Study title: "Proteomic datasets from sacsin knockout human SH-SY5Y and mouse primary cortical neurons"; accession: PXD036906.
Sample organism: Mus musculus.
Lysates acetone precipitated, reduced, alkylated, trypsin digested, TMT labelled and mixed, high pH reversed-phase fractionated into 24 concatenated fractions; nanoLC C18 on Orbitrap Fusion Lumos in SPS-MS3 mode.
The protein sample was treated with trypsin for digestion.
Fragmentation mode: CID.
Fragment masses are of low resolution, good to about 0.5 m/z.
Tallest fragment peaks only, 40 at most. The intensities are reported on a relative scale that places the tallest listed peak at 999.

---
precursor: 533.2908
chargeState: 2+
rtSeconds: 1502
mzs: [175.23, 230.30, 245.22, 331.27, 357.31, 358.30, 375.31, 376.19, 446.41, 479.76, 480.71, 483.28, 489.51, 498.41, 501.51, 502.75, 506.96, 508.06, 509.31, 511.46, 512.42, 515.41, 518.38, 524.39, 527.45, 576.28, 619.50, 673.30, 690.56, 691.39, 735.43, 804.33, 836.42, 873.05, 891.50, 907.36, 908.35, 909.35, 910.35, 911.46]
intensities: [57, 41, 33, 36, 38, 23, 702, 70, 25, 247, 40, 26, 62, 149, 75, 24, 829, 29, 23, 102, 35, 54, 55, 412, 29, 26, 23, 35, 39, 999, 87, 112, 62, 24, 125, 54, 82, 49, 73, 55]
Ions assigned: 175.23 = y1 +R, 375.31 = y3 +LS, 735.43 = y7, 331.27 = b1 +(+229.16)-T, 576.28 = b4 +SAS, 691.39 = b5 +D, 804.33 = b6 +L, 891.50 = b7 +S, 245.22 = y2-NH3, 357.31 = y3-H2O, 673.30 = b5-H2O, 524.39 = precursor-H2O++, 376.19 = y3 iso1
Leading candidate: (+229.16)-TSASDLSR (confidence 0.99)
Modified residues: a TMT 6/10/11-plex tag on the N-terminus
Formula: C40[13C]4H77N12[15N]O17
Calculated monoisotopic mass: 1064.5665 Da
Mass error: +0.5 ppm
Explained intensity: 54%
Cleavages seen: 5 of 7
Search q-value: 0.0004
Taxon: Mus musculus